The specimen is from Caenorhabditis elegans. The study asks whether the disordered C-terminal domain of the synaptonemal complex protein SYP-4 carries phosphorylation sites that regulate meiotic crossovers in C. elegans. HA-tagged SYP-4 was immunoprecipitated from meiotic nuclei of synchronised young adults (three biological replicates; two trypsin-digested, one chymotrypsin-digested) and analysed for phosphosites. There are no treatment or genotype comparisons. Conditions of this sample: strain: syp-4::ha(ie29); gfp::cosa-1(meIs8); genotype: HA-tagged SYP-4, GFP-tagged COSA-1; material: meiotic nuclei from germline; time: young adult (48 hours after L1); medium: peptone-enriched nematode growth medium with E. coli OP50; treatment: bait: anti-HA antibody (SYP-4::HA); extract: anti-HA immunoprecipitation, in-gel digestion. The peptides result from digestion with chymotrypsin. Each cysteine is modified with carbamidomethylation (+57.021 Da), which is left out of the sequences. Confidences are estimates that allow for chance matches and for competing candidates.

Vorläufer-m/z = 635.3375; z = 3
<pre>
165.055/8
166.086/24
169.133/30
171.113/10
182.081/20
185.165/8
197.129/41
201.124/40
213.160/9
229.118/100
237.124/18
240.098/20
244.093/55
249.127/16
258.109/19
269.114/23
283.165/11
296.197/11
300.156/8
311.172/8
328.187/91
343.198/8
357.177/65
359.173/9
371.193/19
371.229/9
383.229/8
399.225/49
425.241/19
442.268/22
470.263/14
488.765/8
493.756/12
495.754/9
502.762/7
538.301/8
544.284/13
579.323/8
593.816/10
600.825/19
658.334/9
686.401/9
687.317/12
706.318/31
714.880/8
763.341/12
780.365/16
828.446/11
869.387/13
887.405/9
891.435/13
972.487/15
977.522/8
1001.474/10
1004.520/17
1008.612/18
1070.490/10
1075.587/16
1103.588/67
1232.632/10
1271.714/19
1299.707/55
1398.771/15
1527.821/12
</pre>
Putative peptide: SRFAEDGKIVPVVEQVM, probability 99%
Mods: none
Formula: C84H138N22O26S
Precursor mass error: +1.8 ppm
Share of listed intensity explained: 40%
Cleavages seen: 10 of 16
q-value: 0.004
Organism: Caenorhabditis elegans
Precursor neutral mass: 1902.991 Da
Specificity: one end was not made by the enzyme
Order taken from the database: S1-D6, V16-M17
Fragment annotation: y2 (249.127); VPV internal (296.197); VVE internal (328.187); VEQ internal (357.177); y3-H2O (359.173); PVVE internal (425.241); b9-H2O(2+) (493.756); b9(2+) (502.762); b11(2+) (600.825); b6 (706.318); b7 (763.341); b15(2+) (828.446); b8 (891.435); b9 (1004.520); a10 (1075.587); b10 (1103.588); a12 (1271.714); b12 (1299.707); b13 (1398.771); b14 (1527.821)